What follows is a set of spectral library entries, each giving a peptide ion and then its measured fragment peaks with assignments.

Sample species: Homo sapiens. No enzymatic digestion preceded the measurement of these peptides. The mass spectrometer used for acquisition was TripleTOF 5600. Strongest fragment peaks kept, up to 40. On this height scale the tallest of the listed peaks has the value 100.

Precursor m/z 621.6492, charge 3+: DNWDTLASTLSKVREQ
159.09 47 imm(W)
230.08 32 b2
239.15 24
257.19 24
259.12 24
387.09 26
389.09 34
403.17 30 int WDT
432.23 27 y3
531.30 31 y4
559.82 27 y10²⁺
659.37 46 y5
666.88 24 y12²⁺
715.40 24 y13-H2O²⁺
724.38 51
724.40 39 y13²⁺
724.41 24
746.39 29
746.41 67 y6
746.43 62
746.44 39
817.43 49 y14²⁺
817.44 44
859.50 25 y7
1029.57 25 y9-H2O
1047.57 60 y9
1047.61 32
1118.61 32 y10
1118.62 53
1118.66 26
1231.65 24
1231.72 28 y11
1332.76 63 y12
1332.77 34
1429.83 27
1447.73 100 y13
1633.90 30 y14
1844.89 32
1861.94 51
2093.17 54
Confidence in the match: 0.99